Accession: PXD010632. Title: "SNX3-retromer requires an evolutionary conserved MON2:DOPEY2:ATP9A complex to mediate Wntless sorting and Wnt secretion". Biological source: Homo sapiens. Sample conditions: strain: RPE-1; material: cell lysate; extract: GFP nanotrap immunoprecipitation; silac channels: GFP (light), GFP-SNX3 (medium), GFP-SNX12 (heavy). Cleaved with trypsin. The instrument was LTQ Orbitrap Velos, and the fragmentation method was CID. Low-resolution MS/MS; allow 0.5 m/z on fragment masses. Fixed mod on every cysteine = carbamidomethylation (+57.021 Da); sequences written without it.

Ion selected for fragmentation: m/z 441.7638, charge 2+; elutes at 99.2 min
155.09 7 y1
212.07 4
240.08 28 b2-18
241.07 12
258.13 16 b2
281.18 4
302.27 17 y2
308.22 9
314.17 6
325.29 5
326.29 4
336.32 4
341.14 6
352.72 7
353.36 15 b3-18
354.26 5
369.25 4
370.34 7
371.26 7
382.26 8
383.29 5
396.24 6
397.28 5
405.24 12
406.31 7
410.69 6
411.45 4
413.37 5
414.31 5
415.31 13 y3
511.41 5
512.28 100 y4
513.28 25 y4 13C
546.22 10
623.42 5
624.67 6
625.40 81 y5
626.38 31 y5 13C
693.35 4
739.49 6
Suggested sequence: EQLPIFK(+8.01)
Reliability: almost certain, 99%
Modified residues: a heavy SILAC label on K7
Molecular formula: C36[13C]6H67N7[15N]2O11
Mass error: +3.2 ppm
Intensity explained: 64%
Backbone bonds with an ion: 5 of 6
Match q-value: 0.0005
Observed mass: 881.513 Da
Order not fixed by the main ion series: E1-Q2